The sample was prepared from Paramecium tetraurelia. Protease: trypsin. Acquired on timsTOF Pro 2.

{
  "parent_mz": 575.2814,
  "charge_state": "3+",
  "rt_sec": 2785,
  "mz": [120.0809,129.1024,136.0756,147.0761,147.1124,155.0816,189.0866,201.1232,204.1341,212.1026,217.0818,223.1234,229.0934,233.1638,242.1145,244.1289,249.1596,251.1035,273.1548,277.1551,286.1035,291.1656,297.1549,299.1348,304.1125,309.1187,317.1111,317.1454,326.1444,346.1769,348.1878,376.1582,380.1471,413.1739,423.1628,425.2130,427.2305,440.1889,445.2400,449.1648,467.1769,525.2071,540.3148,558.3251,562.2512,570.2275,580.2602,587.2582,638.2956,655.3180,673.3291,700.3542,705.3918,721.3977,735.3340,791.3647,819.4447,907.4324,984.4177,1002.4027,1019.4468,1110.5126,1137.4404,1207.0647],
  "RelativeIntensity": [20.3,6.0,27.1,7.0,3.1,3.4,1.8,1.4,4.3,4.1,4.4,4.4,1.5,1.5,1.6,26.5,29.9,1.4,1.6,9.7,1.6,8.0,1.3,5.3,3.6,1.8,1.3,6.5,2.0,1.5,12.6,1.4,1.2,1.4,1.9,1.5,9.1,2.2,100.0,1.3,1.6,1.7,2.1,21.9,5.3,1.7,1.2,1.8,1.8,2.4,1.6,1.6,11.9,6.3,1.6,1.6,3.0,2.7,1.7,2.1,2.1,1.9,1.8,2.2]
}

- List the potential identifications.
  IYSESPNNNFLPGSGK
Conf.: 99%

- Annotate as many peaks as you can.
  445.2400 [y5] | 249.1596 [a2] | 136.0756 [immonium Y] | 558.3251 [y6] | 120.0809 [immonium F] | 348.1878 [y4] | 705.3918 [y7] | 277.1551 [b2] | 427.2305 [y5-H2O] | 291.1656 [y3] | 129.1024 [y1-H2O] | 299.1348 [internal SPN] | 562.2512 [b5-H2O] | 223.1234 [y5++] | 217.0818 [internal SE] | 204.1341 [y2] | 212.1026 [internal PN] | 304.1125 [internal SES] | 155.0816 [internal PG] | 147.1124 [y1] | 440.1889 [internal PNNN] | 540.3148 [y6-H2O] | 1019.4468 [b9] | 326.1444 [internal PNN] | 189.0866 [internal SE-CO] | 587.2582 [internal PNNNF] | 286.1035 [internal SES-H2O] | 273.1548 [y3-H2O] | 467.1769 [internal YSES] | 242.1145 [internal PGS] | 791.3647 [b7] | 346.1769 [b3-H2O] | 229.0934 [internal NN] | 251.1035 [internal YS] | 376.1582 [internal NNF] | 580.2602 [b5] | 380.1471 [internal YSE]

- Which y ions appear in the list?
  y1, y2, y3, y4, y5, y6 and y7.

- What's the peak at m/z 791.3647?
  m/z 791.3647 is identified as b7, representing the first 7 residues (IYSESPN), charge 1+.